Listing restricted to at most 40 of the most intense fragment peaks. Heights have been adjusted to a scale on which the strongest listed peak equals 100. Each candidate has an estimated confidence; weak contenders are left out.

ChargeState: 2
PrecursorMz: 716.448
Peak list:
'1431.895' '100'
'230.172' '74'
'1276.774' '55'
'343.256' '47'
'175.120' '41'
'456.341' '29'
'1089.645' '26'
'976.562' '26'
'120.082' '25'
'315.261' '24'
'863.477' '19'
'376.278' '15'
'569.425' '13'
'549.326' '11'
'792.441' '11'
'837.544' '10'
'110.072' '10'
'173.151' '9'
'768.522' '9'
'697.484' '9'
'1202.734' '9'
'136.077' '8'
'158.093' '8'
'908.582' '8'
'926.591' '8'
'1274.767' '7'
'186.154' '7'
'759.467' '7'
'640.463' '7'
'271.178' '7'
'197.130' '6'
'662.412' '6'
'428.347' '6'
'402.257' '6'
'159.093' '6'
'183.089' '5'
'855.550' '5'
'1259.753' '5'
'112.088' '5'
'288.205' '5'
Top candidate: (+229.16)-LIIAGASAFALR
Reliability: 99%
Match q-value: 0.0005 | From protein: Serine hydroxymethyltransferase (glyA, Q0K7W0) | Location: 170-181 | Protein's organism: Cupriavidus necator | Residues whose order the peaks leave open: F9-A10
Peak labels: {"imm R-NH3": 112.09, "imm F": 120.08, "y1-NH3": 158.09, "y1": 175.12, "cleaved tag": 230.17, "y2-NH3": 271.18, "y2": 288.21, "a1": 315.26, "b1": 343.26, "a2": 428.35, "b2": 456.34, "b3": 569.43, "b4": 640.46, "b5": 697.48, "b6": 768.52, "y8": 792.44, "b7-H2O": 837.54, "b7": 855.55, "y9": 863.48, "b8-H2O": 908.58, "b8": 926.59, "y10": 976.56, "y11": 1089.65, "p": 1431.90}

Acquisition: Species: Cupriavidus necator H16. Sample details: strain: H16; material: cells. Enzymatic digestion was performed using trypsin. Instrument for these spectra: Q Exactive. The software merged each recognised isotope cluster into one peak at charge 1.